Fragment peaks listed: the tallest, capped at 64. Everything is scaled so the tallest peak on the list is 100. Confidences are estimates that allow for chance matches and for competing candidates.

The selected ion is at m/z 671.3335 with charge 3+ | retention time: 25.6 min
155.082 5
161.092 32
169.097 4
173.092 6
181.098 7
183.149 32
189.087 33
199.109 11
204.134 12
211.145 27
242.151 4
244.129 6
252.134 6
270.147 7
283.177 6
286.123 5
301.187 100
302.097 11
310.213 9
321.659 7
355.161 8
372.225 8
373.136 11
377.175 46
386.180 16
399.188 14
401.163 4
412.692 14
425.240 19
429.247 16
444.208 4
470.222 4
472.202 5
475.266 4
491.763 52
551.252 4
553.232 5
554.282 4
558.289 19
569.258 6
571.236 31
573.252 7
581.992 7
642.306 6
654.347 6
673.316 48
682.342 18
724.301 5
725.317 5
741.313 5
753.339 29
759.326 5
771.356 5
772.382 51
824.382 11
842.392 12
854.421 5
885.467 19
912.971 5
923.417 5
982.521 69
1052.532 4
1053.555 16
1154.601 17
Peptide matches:
* STPTAED(cam)VTAPLVDEGAPGK (confidence 55%)
* (cam)-STPTAEDVTAPLVDEGAPGK (confidence 5%)
* STPTAE(cam)DVTAPLVDEGAPGK (confidence 5%)
Localization is not certain.
Precursor neutral mass: 2010.979 Da
Peak assignments (top candidate): internal-PG (155.082), a2 (161.092), internal-AP (169.097), internal-TA (173.092), internal-TP-H2O (181.098), internal-PL-CO (183.149), b2 (189.087), internal-TP (199.109), y2 (204.134), internal-PL (211.145), internal-PTA-H2O (252.134), internal-PTA (270.147), y3-H2O (283.177), y3 (301.187), internal-ED(cam) (302.097), internal-PLV (310.213), internal-EGAP (355.161), y4 (372.225), internal-AED(cam) (373.136), internal-PTAE (399.188), internal-PLVD (425.240), y5 (429.247), internal-D(cam)VTA (444.208), internal-AED(cam)V (472.202), y10++ (491.763), internal-PLVDE (554.282), y6 (558.289), b6-H2O (569.258), internal-PTAED(cam) (571.236), y7 (673.316), b7-H2O (741.313), y8 (772.382), y9 (885.467), y10 (982.521), y11 (1053.555), y12 (1154.601)

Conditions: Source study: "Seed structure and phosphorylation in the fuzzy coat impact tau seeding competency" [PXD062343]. In terms of species, the sample is from Homo sapiens. The study asks how tau filament core structure and phosphorylation of the disordered fuzzy coat affect tau seeding in primary neurons and mice. For the proteomics part, tau was phosphorylated in vitro with single kinases (CK1 delta, GSK3 beta, SAPK4) or a combination of all three. Excised gel bands were analysed by LC-MS/MS to map phosphorylation sites against untreated tau, with one run per treatment. Sample details: treatment: GSK3 beta + SAPK4 (MAPK13) + CK1 delta kinases. The proteins underwent trypsin digestion. MS instrument: Orbitrap Exploris 480 | fragmentation: HCD.